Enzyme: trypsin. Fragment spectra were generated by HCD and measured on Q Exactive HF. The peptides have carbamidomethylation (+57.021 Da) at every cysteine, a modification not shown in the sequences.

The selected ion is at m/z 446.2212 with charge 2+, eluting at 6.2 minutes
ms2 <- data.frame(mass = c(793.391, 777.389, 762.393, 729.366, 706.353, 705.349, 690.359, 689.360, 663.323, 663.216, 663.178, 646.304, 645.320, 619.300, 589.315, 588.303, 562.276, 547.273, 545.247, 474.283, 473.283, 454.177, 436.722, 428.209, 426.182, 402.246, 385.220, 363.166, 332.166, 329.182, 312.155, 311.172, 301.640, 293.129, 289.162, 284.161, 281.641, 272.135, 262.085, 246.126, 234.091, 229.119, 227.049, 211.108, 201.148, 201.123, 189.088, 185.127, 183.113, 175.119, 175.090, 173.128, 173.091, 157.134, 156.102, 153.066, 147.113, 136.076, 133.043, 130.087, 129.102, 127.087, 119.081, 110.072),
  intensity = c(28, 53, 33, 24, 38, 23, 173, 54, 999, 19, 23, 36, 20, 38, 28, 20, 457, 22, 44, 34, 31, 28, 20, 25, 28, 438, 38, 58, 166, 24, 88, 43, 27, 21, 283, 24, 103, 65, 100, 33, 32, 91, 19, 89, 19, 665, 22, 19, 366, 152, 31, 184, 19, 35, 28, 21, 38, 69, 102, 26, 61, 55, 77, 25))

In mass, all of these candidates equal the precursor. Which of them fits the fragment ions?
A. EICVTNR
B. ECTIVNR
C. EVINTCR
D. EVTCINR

It's D: EVTCINR. Matched b and y ions stand at 3 for A, 3 for B, 5 for C and 9 for D.

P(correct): 0.99
Annotated peaks: 175.119 -> y1 | 289.162 -> y2 | 402.246 -> y3 | 562.276 -> y4 | 281.641 -> y4^2 | 663.323 -> y5 | 332.166 -> y5^2 | 762.393 -> y6 | 229.119 -> b2 | 272.135 -> y2-17 | 385.220 -> y3-17 | 545.247 -> y4-17 | 211.108 -> b2-18 | 312.155 -> b3-18 | 201.123 -> a2 | 234.091 -> int. TC-28 | 262.085 -> int. TC | 133.043 -> imm(C(cam))